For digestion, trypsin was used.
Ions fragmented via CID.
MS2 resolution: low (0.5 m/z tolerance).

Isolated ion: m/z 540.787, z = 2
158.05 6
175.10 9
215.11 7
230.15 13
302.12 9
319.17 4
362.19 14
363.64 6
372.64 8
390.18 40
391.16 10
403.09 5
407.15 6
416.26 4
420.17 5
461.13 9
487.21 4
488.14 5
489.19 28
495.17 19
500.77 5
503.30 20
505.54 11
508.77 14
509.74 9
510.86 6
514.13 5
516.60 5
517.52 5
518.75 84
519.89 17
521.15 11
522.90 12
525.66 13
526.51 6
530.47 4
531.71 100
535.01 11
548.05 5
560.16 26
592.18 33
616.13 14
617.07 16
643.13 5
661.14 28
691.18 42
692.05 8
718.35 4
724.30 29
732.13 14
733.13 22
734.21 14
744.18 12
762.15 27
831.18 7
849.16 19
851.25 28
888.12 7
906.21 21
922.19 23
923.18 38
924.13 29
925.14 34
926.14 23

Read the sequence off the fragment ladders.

Precursor m/z = 540.787, charge = 2+, neutral mass = 1079.559 Da.

y ions: C-terminus first, starting mass water plus a proton (19.018):
y1 175.10: +156.08 = R
y3 319.17: +144.07 = possibly G + S (order not shown)
y4 420.17: +101.00 = T
y5 521.15: +100.98 = T
y6 592.18: +71.03 = A
y7 691.18: +99.00 = V
Subtracting the last y ion from MH+: 389.39 = C(+57.02) with the terminal +229.16

b series, N-terminal end first, starting from the mass of a proton (1.007):
b1 390.18: +389.17 = C(+57.02) with the terminal +229.16
b2 489.19: +99.01 = V
b3 560.16: +70.97 = A
b4 661.14: +100.98 = T
b5 762.15: +101.01 = T
b6 849.16: +87.01 = S
b7 906.21: +57.05 = G
Between the last b ion and the whole peptide (MH+ - H2O): 156.35 = R

Spectrum assigned to [TMT6plex]-C[Carbamidomethyl]VATTSGR (calc. 1079.560 Da).

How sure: 99%
Peak annotations: 158.05 y(1)-NH3, 175.10 y(1), 319.17 y(3), 362.19 a(1), 390.18 b(1), 391.16 b(1) isotope, 403.09 y(4)-NH3, 420.17 y(4), 461.13 a(2), 489.19 b(2), 521.15 y(5), 531.71 precursor-H2O^2+, 560.16 b(3), 592.18 y(6), 643.13 b(4)-H2O, 661.14 b(4), 691.18 y(7), 692.05 y(7) isotope, 744.18 b(5)-H2O, 762.15 b(5), 831.18 b(6)-H2O, 849.16 b(6), 888.12 b(7)-H2O, 906.21 b(7)